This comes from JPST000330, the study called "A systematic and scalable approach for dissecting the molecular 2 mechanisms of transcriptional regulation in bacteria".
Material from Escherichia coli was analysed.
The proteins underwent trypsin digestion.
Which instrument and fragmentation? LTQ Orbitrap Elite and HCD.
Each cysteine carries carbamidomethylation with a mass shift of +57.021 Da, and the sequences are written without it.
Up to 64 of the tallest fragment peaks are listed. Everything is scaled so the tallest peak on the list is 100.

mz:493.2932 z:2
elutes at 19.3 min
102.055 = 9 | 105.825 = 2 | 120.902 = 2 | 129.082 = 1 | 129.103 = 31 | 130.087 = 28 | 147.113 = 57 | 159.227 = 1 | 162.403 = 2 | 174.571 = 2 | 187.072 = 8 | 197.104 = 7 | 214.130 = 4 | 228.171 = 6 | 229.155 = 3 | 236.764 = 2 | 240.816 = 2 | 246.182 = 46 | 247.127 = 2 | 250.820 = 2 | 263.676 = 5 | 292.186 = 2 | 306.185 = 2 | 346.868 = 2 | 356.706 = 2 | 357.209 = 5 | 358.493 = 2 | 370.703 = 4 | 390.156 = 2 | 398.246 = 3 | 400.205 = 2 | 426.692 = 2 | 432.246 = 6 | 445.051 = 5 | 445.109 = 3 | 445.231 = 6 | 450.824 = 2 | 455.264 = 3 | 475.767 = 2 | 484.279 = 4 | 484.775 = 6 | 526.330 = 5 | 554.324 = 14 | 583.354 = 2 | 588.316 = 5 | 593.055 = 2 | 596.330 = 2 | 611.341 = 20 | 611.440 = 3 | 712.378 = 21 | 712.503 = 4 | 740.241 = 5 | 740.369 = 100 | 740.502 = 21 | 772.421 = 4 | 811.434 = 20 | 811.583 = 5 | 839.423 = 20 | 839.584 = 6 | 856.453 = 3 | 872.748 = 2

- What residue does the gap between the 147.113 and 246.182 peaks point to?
  Gap of 99.069 observed, consistent with residue mass 99.068 for valine (V).

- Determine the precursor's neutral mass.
  In daltons, 984.572, from (m/z − 1.00728) × 2.

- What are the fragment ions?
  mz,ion
147.113,y1
246.182,y2
432.246,y4
588.316,y6
772.421,y8
214.130,b2
398.246,b4
455.264,b5
554.324,b6
611.341,b7
306.185,b7++
370.703,b8++
129.103,y1-H2O
130.087,y1-NH3
228.171,y2-H2O
229.155,y2-NH3
357.209,y3-H2O
197.104,b2-NH3
484.279,p-H2O++
484.775,p-NH3++
102.055,E immonium

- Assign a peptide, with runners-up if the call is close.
  GRALGVGEVK
Posterior probability: 99%
Could also be: -

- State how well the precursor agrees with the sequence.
  The expected m/z is 493.2931, making the error +0.2 ppm.

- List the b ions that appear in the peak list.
  b2, b4, b5, b6, b7 and b8.

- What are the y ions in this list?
  y1, y2, y4, y6 and y8.